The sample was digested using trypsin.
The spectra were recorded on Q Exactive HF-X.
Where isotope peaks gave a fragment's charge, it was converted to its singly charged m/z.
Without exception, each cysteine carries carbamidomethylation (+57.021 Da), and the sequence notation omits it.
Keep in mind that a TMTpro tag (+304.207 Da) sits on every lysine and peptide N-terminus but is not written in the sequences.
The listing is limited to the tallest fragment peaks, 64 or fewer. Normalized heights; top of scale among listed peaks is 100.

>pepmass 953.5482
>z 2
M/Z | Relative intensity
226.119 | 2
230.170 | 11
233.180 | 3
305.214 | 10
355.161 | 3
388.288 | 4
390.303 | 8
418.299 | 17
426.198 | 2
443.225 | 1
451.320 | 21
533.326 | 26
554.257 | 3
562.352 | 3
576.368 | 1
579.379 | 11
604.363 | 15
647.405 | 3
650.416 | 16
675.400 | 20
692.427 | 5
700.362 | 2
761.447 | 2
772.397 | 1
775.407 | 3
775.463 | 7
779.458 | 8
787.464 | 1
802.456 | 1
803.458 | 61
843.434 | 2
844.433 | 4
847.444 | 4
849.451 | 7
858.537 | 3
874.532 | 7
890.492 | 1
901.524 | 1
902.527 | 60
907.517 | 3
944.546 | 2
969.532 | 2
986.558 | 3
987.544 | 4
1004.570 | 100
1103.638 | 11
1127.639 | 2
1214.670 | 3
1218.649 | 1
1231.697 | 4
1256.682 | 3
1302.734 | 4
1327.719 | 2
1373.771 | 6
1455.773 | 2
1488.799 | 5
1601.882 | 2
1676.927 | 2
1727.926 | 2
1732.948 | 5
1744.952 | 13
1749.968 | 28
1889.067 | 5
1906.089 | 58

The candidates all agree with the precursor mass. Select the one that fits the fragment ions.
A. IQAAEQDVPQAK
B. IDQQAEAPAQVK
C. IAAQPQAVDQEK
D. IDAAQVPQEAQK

D (IDAAQVPQEAQK). Matched fragment ions of the b and y series: 7 for A, 6 for B, 5 for C and 21 for D.

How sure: 99%
Assigned peaks:
  1004.570 y6
  803.458 b5
  902.527 b6
  1906.089 p
  533.326 b2
  451.320 y1
  675.400 b4
  418.299 b1
  650.416 y3
  604.363 b3
  1103.638 y7
  579.379 y2
  305.214 whole tag
  779.458 y4
  390.303 a1
  775.463 a5
  874.532 a6
  1373.771 y10
  1488.799 y11
  987.544 y6-NH3
  1302.734 y9
  1231.697 y8
  1256.682 b9
  554.257 internal PQEAQ
  355.161 internal PQE
  562.352 y2-NH3
  1214.670 y8-NH3
  647.405 a4
  907.517 y5
  986.558 y6-H2O
  1327.719 b10
  426.198 internal PQEA
  226.119 internal PQ
  1455.773 b11
  1127.639 b8
  761.447 y4-H2O
  944.546 p-H2O++
  890.492 y5-NH3
  576.368 a3